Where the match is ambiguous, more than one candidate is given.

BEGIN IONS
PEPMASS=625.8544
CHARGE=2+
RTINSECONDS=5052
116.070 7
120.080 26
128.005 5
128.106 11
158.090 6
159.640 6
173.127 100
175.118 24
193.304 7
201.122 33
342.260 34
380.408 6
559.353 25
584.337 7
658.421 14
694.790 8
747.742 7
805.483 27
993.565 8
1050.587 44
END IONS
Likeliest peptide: SIGSTFVSLALR (very high)
Modifications: none; Elemental formula: C56H95N15O17; Monoisotopic mass: 1249.7030 Da; Error: -7.0 ppm; Share of listed intensity explained: 76%; Bond coverage: 6 of 11; Protein match: Signal transduction histidine-protein kinase/phosphatase MprB (cvnA5, Q8CJR8); Position in protein: 466-477; Organism: Streptomyces coelicolor; Observed mass: 1249.694 Da; Residues whose order the peaks leave open: S1-I2, S4-T5, S8-L11
Annotation:
imm(F): 120.080
y1-17: 158.090
a2: 173.127
y1: 175.118
b2: 201.122
y5: 559.353
y6: 658.421
y7: 805.483
y9: 993.565
y10: 1050.587

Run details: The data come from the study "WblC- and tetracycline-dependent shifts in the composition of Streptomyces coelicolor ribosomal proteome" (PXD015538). Biological source: Streptomyces coelicolor A3(2). The sample: strain: A3(2); material: 70S ribosome fraction; genotype: wild type; treatment: untreated. Enzyme: trypsin. Instrument used: Q Exactive. Fragmentation used: HCD.